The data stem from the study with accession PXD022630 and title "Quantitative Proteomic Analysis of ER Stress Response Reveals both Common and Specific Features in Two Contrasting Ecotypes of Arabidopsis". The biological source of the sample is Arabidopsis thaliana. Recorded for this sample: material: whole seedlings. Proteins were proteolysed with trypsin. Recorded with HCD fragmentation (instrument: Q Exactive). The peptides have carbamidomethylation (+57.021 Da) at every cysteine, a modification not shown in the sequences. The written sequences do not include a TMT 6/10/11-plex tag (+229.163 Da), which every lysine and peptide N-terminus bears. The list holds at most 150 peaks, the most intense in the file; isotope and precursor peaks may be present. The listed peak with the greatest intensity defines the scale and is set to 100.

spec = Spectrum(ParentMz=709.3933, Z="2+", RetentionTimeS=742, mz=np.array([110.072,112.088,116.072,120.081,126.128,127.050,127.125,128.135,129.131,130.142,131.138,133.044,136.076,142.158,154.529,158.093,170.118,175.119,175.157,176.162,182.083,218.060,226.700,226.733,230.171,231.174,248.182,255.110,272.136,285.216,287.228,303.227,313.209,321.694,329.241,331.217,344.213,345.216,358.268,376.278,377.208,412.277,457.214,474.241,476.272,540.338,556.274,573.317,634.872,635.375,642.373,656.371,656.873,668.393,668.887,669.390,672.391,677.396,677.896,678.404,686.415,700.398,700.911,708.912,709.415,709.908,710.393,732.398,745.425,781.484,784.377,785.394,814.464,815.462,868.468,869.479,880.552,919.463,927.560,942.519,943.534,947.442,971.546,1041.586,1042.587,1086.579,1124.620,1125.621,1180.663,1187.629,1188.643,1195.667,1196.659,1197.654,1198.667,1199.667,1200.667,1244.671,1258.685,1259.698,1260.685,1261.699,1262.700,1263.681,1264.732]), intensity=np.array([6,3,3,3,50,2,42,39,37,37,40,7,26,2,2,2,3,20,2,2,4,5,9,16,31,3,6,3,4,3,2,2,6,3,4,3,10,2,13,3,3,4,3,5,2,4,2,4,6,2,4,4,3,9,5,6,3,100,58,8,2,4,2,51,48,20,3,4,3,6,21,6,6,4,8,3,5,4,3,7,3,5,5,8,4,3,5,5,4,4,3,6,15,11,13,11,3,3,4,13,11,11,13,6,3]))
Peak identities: 175.12 is y1 +R, 474.24 is y5, 573.32 is y6 +V, 686.42 is y7 +L, 814.46 is y8 +Q, 942.52 is y9 +Q, 1041.59 is y10 +V, 377.21 is b1 +M(ox), 476.27 is b2 +V, 732.40 is b4 +QQ, 158.09 is y1-NH3, 272.14 is y2-NH3, 457.21 is y5-NH3, 556.27 is y6-NH3, 412.28 is b2-CH4SO, 540.34 is b3-CH4SO, 668.39 is b4-CH4SO, 781.48 is b5-CH4SO, 880.55 is b6-CH4SO, 677.40 is prec-CH4SO++, 700.40 is prec-H2O++, 112.09 is imm R-NH3, 230.17 is tag ion, 126.13 is reporter, 127.13 is reporter, 128.14 is reporter, 129.13 is reporter, 130.14 is reporter, 131.14 is reporter, 231.17 is tag ion isotope, 669.39 is b4-CH4SO isotope, 677.90 is prec-CH4SO++ isotope, 678.40 is prec-CH4SO++ 2nd isotope, 700.91 is prec-H2O++ isotope, 815.46 is y8 isotope, 943.53 is y9 isotope, 1042.59 is y10 isotope
Match: M(ox)VQQLVGGANR
Conf.: 90%
PTMs: oxidation on M1
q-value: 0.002
Residues the ladder does not order: G7-N10